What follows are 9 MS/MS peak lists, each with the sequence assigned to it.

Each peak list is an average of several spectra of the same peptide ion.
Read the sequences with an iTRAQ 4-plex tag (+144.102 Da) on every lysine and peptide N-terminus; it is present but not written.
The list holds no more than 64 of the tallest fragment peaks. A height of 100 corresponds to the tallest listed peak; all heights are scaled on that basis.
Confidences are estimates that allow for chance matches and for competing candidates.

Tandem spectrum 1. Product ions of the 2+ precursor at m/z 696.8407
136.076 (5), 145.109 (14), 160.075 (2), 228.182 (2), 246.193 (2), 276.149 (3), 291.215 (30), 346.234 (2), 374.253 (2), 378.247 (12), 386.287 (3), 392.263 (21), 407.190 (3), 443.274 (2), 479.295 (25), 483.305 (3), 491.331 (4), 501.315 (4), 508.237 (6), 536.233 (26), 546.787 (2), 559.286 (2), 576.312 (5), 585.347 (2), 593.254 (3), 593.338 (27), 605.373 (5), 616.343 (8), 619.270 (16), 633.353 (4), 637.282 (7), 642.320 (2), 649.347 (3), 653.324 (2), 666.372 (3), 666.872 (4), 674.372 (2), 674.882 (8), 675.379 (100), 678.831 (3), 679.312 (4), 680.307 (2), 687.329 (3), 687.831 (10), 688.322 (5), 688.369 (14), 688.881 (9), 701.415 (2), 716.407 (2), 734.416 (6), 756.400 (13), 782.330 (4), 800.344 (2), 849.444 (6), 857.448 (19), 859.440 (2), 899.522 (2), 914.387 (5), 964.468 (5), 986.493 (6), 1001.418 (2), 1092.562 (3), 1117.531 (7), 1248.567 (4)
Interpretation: MMETYNSTK (99%)
Mods: only the fixed ones
Peak annotations: 291.215 -> y1, 392.263 -> y2, 479.295 -> y3, 593.338 -> y4, 756.400 -> y5, 857.448 -> y6, 986.493 -> y7, 1117.531 -> y8, 276.149 -> b1, 407.190 -> b2, 536.233 -> b3, 637.282 -> b4, 800.344 -> b5, 914.387 -> b6, 1001.418 -> b7, 374.253 -> y2-H2O, 576.312 -> y4-NH3, 619.270 -> b4-H2O, 782.330 -> b5-H2O, 508.237 -> a3, 687.831 -> parent-H2O++, 688.322 -> parent-NH3++, 136.076 -> immonium Y, 145.109 -> whole tag

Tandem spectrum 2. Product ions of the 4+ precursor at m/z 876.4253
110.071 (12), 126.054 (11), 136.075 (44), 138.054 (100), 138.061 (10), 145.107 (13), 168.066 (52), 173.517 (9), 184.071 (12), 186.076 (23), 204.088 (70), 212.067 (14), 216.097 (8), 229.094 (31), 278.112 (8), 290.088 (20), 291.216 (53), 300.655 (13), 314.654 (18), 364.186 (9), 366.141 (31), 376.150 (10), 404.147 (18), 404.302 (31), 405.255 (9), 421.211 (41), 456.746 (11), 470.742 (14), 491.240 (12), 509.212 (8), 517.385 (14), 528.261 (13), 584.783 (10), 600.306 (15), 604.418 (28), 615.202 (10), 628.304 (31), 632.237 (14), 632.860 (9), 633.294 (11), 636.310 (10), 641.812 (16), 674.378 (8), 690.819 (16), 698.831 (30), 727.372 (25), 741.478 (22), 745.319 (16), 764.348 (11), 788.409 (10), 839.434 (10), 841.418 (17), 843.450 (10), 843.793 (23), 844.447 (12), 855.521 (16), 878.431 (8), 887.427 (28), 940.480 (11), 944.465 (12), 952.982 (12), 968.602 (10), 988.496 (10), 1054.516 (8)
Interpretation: MNTHVNVNNNNMANNTNDTNYLNHSIIK (99%)
Mods: only the fixed ones
Peak annotations: 291.216 -> y1, 404.302 -> y2, 517.385 -> y3, 604.418 -> y4, 741.478 -> y5, 855.521 -> y6, 968.602 -> y7, 788.409 -> y12++, 952.982 -> y15++, 988.496 -> y16++, 491.240 -> b3, 628.304 -> b4, 314.654 -> b4++, 727.372 -> b5, 364.186 -> b5++, 841.418 -> b6, 421.211 -> b6++, 940.480 -> b7, 470.742 -> b7++, 1054.516 -> b8, 584.783 -> b9++, 641.812 -> b10++, 698.831 -> b11++, 764.348 -> b12++, 944.465 -> y15-NH3++, 633.294 -> b10-NH3++, 600.306 -> a4, 216.097 -> internal NT, 229.094 -> internal NN, 278.112 -> internal NY, 528.261 -> internal YLNH, 110.071 -> immonium H, 136.075 -> immonium Y, 145.107 -> whole tag

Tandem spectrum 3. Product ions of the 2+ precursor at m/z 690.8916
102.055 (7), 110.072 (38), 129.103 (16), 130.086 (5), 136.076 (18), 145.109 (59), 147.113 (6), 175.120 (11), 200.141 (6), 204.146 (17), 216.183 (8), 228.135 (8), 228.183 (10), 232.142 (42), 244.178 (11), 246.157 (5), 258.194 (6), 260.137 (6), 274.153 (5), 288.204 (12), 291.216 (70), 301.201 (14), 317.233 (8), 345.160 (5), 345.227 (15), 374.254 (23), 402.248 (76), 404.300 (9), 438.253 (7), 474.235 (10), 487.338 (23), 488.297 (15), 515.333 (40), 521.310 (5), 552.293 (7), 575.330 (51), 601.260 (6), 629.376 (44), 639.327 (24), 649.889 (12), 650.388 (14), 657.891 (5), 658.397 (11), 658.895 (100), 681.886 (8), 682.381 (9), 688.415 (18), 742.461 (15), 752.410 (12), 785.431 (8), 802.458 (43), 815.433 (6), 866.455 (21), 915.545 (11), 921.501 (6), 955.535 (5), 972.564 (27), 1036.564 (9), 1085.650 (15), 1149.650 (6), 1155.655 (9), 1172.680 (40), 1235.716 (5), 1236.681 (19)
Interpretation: SLGINISNM[Oxidation]K (99%)
Mods: oxidation on M9
Peak annotations: 291.216 -> y1, 438.253 -> y2, 552.293 -> y3, 639.327 -> y4, 752.410 -> y5, 866.455 -> y6, 1036.564 -> y8, 1149.650 -> y9, 575.330 -> y9++, 232.142 -> b1, 345.227 -> b2, 402.248 -> b3, 515.333 -> b4, 629.376 -> b5, 742.461 -> b6, 488.297 -> y3-CH4SO, 688.415 -> y5-CH4SO, 802.458 -> y6-CH4SO, 915.545 -> y7-CH4SO, 972.564 -> y8-CH4SO, 1085.650 -> y9-CH4SO, 204.146 -> a1, 317.233 -> a2, 374.254 -> a3, 487.338 -> a4, 658.895 -> parent-CH4SO++, 681.886 -> parent-H2O++, 682.381 -> parent-NH3++, 200.141 -> internal IN-CO, 228.135 -> internal IN, 145.109 -> whole tag

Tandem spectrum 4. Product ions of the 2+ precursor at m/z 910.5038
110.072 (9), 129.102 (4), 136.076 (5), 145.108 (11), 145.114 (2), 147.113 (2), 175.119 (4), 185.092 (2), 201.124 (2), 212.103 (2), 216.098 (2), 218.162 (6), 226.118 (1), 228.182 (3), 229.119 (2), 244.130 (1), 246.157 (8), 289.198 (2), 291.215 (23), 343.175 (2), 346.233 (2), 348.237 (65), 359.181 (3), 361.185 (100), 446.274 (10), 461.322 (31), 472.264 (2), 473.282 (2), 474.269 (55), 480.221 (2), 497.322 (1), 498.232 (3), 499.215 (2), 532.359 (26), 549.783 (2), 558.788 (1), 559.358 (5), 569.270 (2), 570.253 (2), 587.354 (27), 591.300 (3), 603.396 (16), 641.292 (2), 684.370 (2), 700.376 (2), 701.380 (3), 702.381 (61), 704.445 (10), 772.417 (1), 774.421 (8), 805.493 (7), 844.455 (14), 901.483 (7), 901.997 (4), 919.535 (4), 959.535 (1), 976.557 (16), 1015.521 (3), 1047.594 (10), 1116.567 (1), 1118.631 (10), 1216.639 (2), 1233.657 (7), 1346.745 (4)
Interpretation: TDILDAAGNTTAAIGK (99%)
Mods: only the fixed ones
Peak annotations: 291.215 -> y1, 348.237 -> y2, 461.322 -> y3, 532.359 -> y4, 603.396 -> y5, 704.445 -> y6, 805.493 -> y7, 919.535 -> y8, 976.557 -> y9, 1047.594 -> y10, 1118.631 -> y11, 1233.657 -> y12, 1346.745 -> y13, 246.157 -> b1, 361.185 -> b2, 474.269 -> b3, 587.354 -> b4, 702.381 -> b5, 844.455 -> b7, 901.483 -> b8, 1015.521 -> b9, 1116.567 -> b10, 959.535 -> y9-NH3, 1216.639 -> y12-NH3, 343.175 -> b2-H2O, 684.370 -> b5-H2O, 218.162 -> a1, 446.274 -> a3, 559.358 -> a4, 901.997 -> parent-NH3++, 201.124 -> internal DI-CO, 216.098 -> internal NT, 226.118 -> internal TAA-H2O, 229.119 -> internal DI, 244.130 -> internal TAA, 145.108 -> whole tag

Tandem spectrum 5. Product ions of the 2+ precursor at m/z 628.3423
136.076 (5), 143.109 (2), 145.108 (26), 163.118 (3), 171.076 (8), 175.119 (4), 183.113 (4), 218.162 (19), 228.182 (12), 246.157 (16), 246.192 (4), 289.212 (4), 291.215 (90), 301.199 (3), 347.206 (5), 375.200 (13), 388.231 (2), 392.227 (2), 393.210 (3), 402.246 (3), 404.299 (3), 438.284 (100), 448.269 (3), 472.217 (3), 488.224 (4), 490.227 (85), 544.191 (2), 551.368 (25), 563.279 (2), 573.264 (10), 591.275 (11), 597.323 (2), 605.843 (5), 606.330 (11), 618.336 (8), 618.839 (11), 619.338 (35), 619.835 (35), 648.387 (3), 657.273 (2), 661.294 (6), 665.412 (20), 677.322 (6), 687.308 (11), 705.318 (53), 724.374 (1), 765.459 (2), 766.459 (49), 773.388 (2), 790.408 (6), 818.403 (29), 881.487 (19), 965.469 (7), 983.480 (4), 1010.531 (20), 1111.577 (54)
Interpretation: TEDTNIFK (99%)
Mods: only the fixed ones
Peak annotations: 291.215 -> y1, 438.284 -> y2, 551.368 -> y3, 665.412 -> y4, 766.459 -> y5, 881.487 -> y6, 1010.531 -> y7, 246.157 -> b1, 375.200 -> b2, 490.227 -> b3, 591.275 -> b4, 705.318 -> b5, 818.403 -> b6, 965.469 -> b7, 648.387 -> y4-NH3, 472.217 -> b3-H2O, 573.264 -> b4-H2O, 687.308 -> b5-H2O, 218.162 -> a1, 347.206 -> a2, 563.279 -> a4, 677.322 -> a5, 790.408 -> a6, 619.338 -> parent-H2O++, 619.835 -> parent-NH3++, 145.108 -> whole tag

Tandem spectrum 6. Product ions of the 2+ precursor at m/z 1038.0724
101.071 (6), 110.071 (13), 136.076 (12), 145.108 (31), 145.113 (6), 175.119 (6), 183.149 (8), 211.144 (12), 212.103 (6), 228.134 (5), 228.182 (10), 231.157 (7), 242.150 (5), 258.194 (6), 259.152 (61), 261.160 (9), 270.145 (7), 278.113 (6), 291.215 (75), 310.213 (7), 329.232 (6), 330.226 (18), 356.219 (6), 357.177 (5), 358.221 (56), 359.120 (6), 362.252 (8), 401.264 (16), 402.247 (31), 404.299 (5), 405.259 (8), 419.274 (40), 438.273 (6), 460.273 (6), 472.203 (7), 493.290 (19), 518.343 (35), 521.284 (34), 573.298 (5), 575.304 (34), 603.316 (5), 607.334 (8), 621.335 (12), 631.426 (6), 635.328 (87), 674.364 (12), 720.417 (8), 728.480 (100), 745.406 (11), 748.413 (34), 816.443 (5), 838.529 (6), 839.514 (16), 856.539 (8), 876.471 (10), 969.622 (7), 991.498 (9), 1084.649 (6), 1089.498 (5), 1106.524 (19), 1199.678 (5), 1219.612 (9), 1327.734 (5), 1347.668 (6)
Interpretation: NVYNIQDDIQPLVQK (99%)
Mods: only the fixed ones
Peak annotations: 291.215 -> y1, 419.274 -> y2, 518.343 -> y3, 631.426 -> y4, 728.480 -> y5, 856.539 -> y6, 969.622 -> y7, 1084.649 -> y8, 1199.678 -> y9, 1327.734 -> y10, 259.152 -> b1, 358.221 -> b2, 521.284 -> b3, 635.328 -> b4, 748.413 -> b5, 876.471 -> b6, 991.498 -> b7, 1106.524 -> b8, 1219.612 -> b9, 1347.668 -> b10, 401.264 -> y2-H2O, 402.247 -> y2-NH3, 839.514 -> y6-NH3, 1089.498 -> b8-NH3, 231.157 -> a1, 330.226 -> a2, 493.290 -> a3, 607.334 -> a4, 720.417 -> a5, 183.149 -> internal PL-CO, 211.144 -> internal PL, 228.134 -> internal NI, 242.150 -> internal IQ, 278.113 -> internal YN, 310.213 -> internal PLV, 357.177 -> internal IQD, 359.120 -> internal QDD, 438.273 -> internal QPLV, 472.203 -> internal IQDD, 101.071 -> immonium Q, 136.076 -> immonium Y, 145.108 -> whole tag

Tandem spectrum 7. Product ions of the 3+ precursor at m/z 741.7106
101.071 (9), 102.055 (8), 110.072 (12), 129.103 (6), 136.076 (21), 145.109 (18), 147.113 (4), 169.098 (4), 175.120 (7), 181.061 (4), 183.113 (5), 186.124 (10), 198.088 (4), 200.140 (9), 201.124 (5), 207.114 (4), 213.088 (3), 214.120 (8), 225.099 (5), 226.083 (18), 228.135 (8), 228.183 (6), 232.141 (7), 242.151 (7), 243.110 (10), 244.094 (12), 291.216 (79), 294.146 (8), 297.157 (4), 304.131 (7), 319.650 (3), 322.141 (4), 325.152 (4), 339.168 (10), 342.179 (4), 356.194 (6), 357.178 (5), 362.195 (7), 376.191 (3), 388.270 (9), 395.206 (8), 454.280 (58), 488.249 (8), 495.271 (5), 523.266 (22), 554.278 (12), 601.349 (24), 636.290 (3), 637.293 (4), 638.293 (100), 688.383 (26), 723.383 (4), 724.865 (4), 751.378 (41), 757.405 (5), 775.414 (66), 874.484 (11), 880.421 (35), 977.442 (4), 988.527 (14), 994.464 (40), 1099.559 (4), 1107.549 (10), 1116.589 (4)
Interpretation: SYQDIENLQNVSSFYK (99%)
Mods: only the fixed ones
Peak annotations: 291.216 -> y1, 454.280 -> y2, 601.349 -> y3, 688.383 -> y4, 775.414 -> y5, 874.484 -> y6, 988.527 -> y7, 1116.589 -> y8, 232.141 -> b1, 395.206 -> b2, 523.266 -> b3, 638.293 -> b4, 751.378 -> b5, 880.421 -> b6, 994.464 -> b7, 1107.549 -> b8, 757.405 -> y5-H2O, 1099.559 -> y8-NH3, 977.442 -> b7-NH3, 495.271 -> a3, 723.383 -> a5, 186.124 -> internal NV-CO, 200.140 -> internal NL-CO, 214.120 -> internal NV, 228.135 -> internal NL, 242.151 -> internal LQ, 243.110 -> internal QN, 244.094 -> internal QD, 304.131 -> internal SSF-H2O, 322.141 -> internal SSF, 342.179 -> internal QNV, 356.194 -> internal NLQ, 357.178 -> internal QDI, 101.071 -> immonium Q, 102.055 -> immonium E, 136.076 -> immonium Y, 145.109 -> whole tag

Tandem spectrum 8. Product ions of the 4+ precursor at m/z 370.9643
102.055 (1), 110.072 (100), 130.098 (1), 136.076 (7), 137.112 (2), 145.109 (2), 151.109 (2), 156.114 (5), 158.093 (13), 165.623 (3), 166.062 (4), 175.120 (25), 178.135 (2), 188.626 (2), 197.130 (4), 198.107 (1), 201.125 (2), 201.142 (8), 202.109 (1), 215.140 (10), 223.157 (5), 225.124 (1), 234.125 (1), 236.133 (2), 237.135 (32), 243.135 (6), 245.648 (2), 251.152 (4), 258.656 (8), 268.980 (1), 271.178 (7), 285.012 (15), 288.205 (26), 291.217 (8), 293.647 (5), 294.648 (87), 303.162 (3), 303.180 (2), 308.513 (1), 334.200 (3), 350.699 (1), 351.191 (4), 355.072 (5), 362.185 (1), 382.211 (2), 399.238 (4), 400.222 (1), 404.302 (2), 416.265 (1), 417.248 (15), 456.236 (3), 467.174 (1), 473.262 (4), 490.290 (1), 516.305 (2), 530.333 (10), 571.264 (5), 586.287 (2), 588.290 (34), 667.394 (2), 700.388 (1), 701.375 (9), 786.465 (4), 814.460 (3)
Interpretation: RGDDILHIELR (99%)
Mods: only the fixed ones
Peak annotations: 175.120 -> y1, 288.205 -> y2, 417.248 -> y3, 530.333 -> y4, 667.394 -> y5, 334.200 -> y5++, 151.109 -> b1++, 473.262 -> b3, 237.135 -> b3++, 588.290 -> b4, 294.648 -> b4++, 701.375 -> b5, 351.191 -> b5++, 814.460 -> b6, 158.093 -> y1-NH3, 271.178 -> y2-NH3, 399.238 -> y3-H2O, 400.222 -> y3-NH3, 456.236 -> b3-NH3, 571.264 -> b4-NH3, 786.465 -> a6, 215.140 -> internal IE-CO, 223.157 -> internal LH-CO, 225.124 -> internal IE-H2O, 243.135 -> internal IE, 251.152 -> internal LH, 102.055 -> immonium E, 110.072 -> immonium H, 145.109 -> whole tag

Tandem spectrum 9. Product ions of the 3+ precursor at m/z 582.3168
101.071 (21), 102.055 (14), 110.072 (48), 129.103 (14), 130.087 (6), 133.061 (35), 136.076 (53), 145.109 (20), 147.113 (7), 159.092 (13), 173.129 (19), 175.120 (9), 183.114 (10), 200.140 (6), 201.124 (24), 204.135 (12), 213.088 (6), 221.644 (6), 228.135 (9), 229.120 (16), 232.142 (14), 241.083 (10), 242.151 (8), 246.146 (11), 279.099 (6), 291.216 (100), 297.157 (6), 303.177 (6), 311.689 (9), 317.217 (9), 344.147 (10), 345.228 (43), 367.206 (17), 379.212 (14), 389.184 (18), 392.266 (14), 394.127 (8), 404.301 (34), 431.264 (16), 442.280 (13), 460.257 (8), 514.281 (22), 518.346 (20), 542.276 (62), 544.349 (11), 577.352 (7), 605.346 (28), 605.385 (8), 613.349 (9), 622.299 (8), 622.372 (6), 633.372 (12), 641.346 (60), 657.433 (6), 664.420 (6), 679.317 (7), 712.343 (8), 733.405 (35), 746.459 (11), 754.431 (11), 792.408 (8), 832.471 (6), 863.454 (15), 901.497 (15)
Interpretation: SFYVLQEESNIK (99%)
Mods: only the fixed ones
Peak annotations: 291.216 -> y1, 404.301 -> y2, 518.346 -> y3, 232.142 -> b1, 379.212 -> b2, 542.276 -> b3, 641.346 -> b4, 754.431 -> b5, 514.281 -> a3, 613.349 -> a4, 101.071 -> immonium Q, 102.055 -> immonium E, 136.076 -> immonium Y, 145.109 -> whole tag

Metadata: Sample species: Plasmodium falciparum. Acquired with HCD fragmentation.